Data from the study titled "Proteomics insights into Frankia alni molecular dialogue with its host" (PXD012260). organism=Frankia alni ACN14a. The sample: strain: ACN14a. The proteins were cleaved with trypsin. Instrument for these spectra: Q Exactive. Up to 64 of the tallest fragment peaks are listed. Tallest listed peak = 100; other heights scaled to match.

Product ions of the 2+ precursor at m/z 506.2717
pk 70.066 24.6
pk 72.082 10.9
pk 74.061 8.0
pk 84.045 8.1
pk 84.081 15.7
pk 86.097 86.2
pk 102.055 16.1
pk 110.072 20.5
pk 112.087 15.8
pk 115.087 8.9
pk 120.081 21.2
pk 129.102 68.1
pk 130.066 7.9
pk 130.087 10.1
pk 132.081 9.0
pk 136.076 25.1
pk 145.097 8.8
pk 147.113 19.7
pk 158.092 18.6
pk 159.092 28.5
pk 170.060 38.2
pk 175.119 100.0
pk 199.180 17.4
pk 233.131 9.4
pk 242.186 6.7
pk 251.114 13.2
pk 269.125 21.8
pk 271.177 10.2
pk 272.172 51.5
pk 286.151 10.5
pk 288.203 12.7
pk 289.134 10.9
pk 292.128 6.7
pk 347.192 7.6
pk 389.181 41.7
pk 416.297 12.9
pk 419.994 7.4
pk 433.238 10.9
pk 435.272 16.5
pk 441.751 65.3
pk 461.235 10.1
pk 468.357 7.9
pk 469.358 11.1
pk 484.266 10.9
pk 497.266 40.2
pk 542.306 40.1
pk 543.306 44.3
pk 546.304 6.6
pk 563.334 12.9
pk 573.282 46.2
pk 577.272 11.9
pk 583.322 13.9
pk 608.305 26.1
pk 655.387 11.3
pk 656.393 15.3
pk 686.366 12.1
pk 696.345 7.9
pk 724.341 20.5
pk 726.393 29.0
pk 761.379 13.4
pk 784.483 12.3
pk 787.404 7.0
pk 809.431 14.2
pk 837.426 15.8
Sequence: ERYQFLR (secure, 99%)
Monoisotopic mass: 1010.5298 Da | Share of listed intensity explained: 45% | Cleavages seen: 6 of 6 | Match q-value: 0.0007 | Source protein: Aconitate hydratase A (acnA, Q0RP21) | Protein's organism: Frankia alni | Neutral mass: 1010.529 Da
Assigned peaks:
| m/z | ion |
|---|---|
| 84.045 | Imm-E-18 |
| 86.097 | Imm-L/I |
| 102.055 | a1 |
| 112.087 | Imm-R-17 |
| 120.081 | Imm-F |
| 136.076 | Imm-Y |
| 158.092 | y1-17 |
| 175.119 | y1 |
| 269.125 | b2-17 |
| 271.177 | y2-17 |
| 286.151 | b2 |
| 288.203 | y2 |
| 292.128 | internal YQ |
| 433.238 | y6-17(2+) |
| 435.272 | y3 |
| 441.751 | y6(2+) |
| 497.266 | precursor-18(2+) |
| 546.304 | y4-17 |
| 563.334 | y4 |
| 577.272 | b4 |
| 696.345 | a5 |
| 724.341 | b5 |
| 726.393 | y5 |
| 809.431 | a6 |
| 837.426 | b6 |
Looks chimeric with: RMVADLADDDLRK, charge 3, m/z 506.60; its peaks: y1 147.113, y3 416.297, b5 573.282, b6 686.366, y6 761.379